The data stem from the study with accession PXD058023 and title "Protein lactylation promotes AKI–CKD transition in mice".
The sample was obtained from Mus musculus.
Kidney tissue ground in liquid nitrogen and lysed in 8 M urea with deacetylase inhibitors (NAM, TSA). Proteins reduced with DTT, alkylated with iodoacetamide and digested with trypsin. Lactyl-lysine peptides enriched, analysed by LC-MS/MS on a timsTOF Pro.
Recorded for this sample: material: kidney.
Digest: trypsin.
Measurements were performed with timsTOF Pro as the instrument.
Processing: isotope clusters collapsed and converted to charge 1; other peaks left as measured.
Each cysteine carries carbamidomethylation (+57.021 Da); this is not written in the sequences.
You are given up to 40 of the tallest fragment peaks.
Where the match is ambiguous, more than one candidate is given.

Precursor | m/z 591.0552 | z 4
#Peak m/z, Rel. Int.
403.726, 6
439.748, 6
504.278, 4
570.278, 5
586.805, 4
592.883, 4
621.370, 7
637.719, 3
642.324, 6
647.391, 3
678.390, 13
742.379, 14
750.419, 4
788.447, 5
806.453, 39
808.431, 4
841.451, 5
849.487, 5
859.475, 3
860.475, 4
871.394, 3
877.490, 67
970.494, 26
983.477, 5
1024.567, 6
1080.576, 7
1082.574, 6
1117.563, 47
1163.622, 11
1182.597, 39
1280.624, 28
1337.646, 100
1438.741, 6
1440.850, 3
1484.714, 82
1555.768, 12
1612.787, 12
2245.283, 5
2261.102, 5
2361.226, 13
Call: VVHAK[+86.0368]GAGAFGYFEVTHDITR
Confidence in the match: good
Alternative assignments: none found
PTMs: hydroxyisobutyrylation on K5; Error: +0.2 ppm; Matched intensity: 77%; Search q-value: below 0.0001; Observed mass: 2360.192 Da; Order not fixed by the main ion series: V1-K5, T16-H17, D18-R21
Explained peaks:
403.726,b8++
504.278,y4
586.805,precursor-NH3++++
621.370,b5
678.390,b6
742.379,y6
788.447,b8-H2O
806.453,b8
841.451,y7
859.475,b9-H2O
877.490,b9
970.494,y8
1024.567,b10
1117.563,y9
1280.624,y10
1337.646,y11
1484.714,y12
1555.768,y13
1612.787,y14